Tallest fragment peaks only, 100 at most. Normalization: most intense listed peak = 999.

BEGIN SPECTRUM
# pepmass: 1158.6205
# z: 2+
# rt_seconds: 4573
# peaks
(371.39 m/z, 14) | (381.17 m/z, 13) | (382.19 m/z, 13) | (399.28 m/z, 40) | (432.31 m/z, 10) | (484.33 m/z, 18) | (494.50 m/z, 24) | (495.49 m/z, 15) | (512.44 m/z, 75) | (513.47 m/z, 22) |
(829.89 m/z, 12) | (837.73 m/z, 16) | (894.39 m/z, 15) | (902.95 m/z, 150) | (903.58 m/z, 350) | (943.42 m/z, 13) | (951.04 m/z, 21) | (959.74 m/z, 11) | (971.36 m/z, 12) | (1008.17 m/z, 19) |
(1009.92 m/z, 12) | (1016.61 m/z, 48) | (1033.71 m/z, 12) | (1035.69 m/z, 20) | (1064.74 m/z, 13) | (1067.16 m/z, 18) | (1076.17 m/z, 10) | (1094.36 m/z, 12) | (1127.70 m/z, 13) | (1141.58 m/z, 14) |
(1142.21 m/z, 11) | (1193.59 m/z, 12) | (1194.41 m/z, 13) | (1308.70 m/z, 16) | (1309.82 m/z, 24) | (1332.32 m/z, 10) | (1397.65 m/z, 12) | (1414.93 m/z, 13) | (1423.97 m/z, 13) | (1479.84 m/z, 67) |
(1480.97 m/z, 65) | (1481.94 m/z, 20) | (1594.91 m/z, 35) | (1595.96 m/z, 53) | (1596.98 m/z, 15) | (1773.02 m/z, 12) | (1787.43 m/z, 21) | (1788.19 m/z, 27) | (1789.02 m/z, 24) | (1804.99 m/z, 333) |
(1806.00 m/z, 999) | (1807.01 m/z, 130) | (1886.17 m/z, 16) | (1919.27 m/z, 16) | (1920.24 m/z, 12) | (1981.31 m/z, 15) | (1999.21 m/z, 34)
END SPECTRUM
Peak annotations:
y13+ 1479.84
y14+ 1594.91
y16+ 1804.99
y16++ 902.95
b4+ 399.28
b5+ 512.44
y16-NH3+ 1788.19
b5-H2O+ 494.50
b5+ isotope 513.47
y13+ isotope 1480.97
y16-NH3+ isotope 1789.02
Peptide matches:
1) IATLIPIDGNDENEYLLLATK (confidence 0.99)
PTMs: none; Calculated monoisotopic mass: 2315.2260 Da; Error: +0.2 ppm; Matched intensity: 28%; Cleavages seen: 4 of 20; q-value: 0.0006; Measured neutral mass: 2315.226 Da

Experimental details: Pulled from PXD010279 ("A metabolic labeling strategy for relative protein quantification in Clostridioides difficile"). The sample was sourced from Clostridioides difficile 630. Recorded for this sample: strain: 630Δerm; material: cells; extract: cytosolic protein fraction; medium: brain heart infusion (BHI) complex medium; time: late exponential phase; internal standard: 15N-labelled cells grown on 15N-CDCM. Cleavage enzyme: trypsin. The fragmentation method was CID, and the measurements were made on LTQ Orbitrap Velos. The fragment scans are low resolution (about ±0.5 m/z).